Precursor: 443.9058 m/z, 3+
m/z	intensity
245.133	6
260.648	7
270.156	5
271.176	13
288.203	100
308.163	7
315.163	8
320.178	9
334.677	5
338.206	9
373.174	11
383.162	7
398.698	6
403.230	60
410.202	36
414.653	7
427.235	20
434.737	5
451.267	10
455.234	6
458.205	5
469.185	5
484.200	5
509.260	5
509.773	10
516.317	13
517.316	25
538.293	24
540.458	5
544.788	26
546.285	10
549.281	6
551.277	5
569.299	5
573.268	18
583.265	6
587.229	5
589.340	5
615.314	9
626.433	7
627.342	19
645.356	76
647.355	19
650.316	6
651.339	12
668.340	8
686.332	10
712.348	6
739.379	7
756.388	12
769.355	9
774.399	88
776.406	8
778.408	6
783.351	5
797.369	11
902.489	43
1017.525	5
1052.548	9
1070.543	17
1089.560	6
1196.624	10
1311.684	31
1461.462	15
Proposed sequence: QLADKEEIDIR
Probability: 99%
PTMs: none | Formula: C56H96N16O21 | Error: +1.5 ppm | Explained intensity: 59% | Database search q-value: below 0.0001 | From protein: Translation initiation factor IF-2 (infB, A5FJF9) | Species: Flavobacterium johnsoniae | Measured neutral mass: 1328.696 Da | Order not fixed by the main ion series: Q1-L2, I10-R11
Annotated peaks: y2-NH3+ = 271.176, y2+ = 288.203, internal DKE = 373.174, b7-H2O++ = 398.698, y3+ = 403.230, b4-H2O+ = 410.202, b8-H2O++ = 455.234, y8++ = 509.260, y4+ = 516.317, b5-H2O+ = 538.293, y9++ = 544.788, b10-H2O++ = 569.299, y5-H2O+ = 627.342, y5+ = 645.356, y6-H2O+ = 756.388, y6+ = 774.399, b7-NH3+ = 797.369, y7+ = 902.489, y8+ = 1017.525, y9-H2O+ = 1070.543

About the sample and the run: The origin of the sample is Flavobacterium johnsoniae. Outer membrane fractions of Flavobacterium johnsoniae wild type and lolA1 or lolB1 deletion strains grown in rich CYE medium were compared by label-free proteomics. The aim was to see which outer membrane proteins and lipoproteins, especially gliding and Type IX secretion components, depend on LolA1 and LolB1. Protease for the digest: trypsin. Instrument | timsTOF Pro.